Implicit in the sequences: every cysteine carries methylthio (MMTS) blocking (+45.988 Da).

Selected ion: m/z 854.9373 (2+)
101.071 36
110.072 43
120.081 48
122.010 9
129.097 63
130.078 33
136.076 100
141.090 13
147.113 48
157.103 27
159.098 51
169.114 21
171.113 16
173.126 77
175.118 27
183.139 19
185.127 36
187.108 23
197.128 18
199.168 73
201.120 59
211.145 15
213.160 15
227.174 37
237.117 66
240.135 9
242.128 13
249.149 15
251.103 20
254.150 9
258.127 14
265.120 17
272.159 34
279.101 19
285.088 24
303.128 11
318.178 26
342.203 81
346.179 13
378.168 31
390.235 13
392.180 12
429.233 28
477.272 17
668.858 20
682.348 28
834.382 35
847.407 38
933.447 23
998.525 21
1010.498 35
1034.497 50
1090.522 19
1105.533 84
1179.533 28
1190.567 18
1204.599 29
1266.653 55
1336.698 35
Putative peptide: LLDYVATVEDEAATAK
Probability correct: 99%
Modifications: none
Formula: C75H121N17O28
Intensity explained: 34%
Backbone bonds with an ion: 9 of 15
Precursor neutral mass: 1707.860 Da
Order not fixed by the main ion series: E9-A12, A13-A15
Fragment annotation:
- imm Y, 136.076
- y1, 147.113
- y2-NH3, 201.120
- b2, 227.174
- internal-VAT-H2O, 254.150
- internal-VAT, 272.159
- b3, 342.203
- internal-DYV, 378.168
- y4, 390.235
- internal-LDY, 392.180
- y8, 834.382
- y9, 933.447
- y10, 1034.497
- y11, 1105.533
- y12, 1204.599

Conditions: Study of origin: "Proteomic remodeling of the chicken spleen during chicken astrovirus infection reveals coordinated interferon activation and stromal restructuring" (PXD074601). This sample is of Gallus gallus origin. The sample: strain: specific-pathogen-free White Leghorn; material: spleen; time: 4 days post-infection. Proteins were proteolysed with trypsin. Acquisition was done on Q Exactive.